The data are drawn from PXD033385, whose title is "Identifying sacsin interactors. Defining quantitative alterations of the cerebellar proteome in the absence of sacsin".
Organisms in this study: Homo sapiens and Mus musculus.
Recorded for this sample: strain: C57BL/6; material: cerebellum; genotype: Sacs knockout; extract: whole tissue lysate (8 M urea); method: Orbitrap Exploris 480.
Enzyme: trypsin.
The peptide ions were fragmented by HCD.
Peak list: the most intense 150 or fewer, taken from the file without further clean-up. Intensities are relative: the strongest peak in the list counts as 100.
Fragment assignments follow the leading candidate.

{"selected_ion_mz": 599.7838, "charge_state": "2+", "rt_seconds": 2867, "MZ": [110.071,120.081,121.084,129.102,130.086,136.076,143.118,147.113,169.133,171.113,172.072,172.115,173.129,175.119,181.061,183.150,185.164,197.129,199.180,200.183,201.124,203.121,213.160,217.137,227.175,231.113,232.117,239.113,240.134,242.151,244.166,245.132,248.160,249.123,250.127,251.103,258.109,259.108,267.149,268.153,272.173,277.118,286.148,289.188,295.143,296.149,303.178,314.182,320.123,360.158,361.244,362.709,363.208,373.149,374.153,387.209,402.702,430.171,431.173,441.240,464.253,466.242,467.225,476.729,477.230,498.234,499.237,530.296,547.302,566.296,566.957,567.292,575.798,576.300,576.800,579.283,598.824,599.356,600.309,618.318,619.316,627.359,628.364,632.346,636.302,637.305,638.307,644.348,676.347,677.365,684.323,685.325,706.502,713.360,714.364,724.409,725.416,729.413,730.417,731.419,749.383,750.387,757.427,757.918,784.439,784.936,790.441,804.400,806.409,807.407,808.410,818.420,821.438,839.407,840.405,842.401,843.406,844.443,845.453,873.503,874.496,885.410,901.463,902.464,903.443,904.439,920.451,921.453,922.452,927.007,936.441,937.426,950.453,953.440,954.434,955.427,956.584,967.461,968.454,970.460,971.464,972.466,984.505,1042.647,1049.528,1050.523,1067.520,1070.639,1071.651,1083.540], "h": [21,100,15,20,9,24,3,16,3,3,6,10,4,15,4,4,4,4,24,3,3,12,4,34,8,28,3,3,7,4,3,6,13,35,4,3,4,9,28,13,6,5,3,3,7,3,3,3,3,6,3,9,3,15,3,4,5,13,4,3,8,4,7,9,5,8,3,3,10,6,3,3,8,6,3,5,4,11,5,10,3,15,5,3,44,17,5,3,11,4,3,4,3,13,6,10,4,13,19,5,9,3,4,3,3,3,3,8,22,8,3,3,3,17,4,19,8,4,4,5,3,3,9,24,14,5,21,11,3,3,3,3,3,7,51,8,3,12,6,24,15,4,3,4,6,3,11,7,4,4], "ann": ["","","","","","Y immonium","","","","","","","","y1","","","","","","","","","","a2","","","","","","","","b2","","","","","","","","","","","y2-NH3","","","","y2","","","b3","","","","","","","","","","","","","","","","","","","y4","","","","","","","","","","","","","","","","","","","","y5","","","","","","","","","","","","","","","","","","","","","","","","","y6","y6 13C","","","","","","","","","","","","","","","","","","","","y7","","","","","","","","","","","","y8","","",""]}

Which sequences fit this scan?
- MLDYEMLQR (confidence 99%)
Another precursor seems to contribute: ILIRPLYSNPPLNGAR, charge 3, m/z 598.68; its peaks: b2 227.18, y6 627.36, b6 706.50, y7 724.41, b9 1070.64